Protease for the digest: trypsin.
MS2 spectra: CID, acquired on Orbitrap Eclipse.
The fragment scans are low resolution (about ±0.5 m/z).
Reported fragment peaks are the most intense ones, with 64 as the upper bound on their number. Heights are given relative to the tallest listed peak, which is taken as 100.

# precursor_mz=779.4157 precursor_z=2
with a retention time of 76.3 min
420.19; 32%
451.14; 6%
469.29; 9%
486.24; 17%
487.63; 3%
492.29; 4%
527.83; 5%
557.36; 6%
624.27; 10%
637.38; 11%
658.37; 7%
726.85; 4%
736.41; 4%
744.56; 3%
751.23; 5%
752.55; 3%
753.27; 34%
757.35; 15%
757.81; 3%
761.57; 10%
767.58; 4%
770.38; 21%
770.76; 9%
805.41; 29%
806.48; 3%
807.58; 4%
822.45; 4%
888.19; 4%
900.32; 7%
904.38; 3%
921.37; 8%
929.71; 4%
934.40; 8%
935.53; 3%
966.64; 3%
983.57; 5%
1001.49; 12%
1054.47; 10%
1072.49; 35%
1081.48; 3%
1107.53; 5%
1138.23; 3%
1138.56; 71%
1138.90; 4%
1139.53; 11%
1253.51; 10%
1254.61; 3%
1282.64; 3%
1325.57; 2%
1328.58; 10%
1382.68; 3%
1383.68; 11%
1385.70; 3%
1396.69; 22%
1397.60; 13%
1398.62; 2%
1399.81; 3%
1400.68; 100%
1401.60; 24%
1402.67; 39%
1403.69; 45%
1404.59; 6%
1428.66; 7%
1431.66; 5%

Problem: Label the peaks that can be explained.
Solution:
m/z 486.24: y4
m/z 557.36: y5
m/z 658.37: y6
m/z 805.41: y7
m/z 934.40: y8
m/z 1081.48: y9
m/z 1138.56: y10
m/z 420.19: b1
m/z 624.27: b3
m/z 753.27: b4
m/z 900.32: b5
m/z 1001.49: b6
m/z 1072.49: b7
m/z 1282.64: b9
m/z 1383.68: b10
m/z 469.29: y4-NH3
m/z 983.57: b6-H2O
m/z 1054.47: b7-H2O
m/z 770.38: precursor-H2O++
m/z 806.48: y7 isotope
m/z 935.53: y8 isotope

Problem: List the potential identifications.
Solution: [TMTpro]-DGFEFTAPITR
P(correct): 0.99
Close rivals: none in contention

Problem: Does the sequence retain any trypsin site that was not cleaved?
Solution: No, none.

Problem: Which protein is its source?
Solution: TraB protein (KY5_2571, A0A291Q7A6), residues 288 to 298.

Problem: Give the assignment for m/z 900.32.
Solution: m/z 900.32 is b5: the first 5 residues (DGFEF), charge 1+.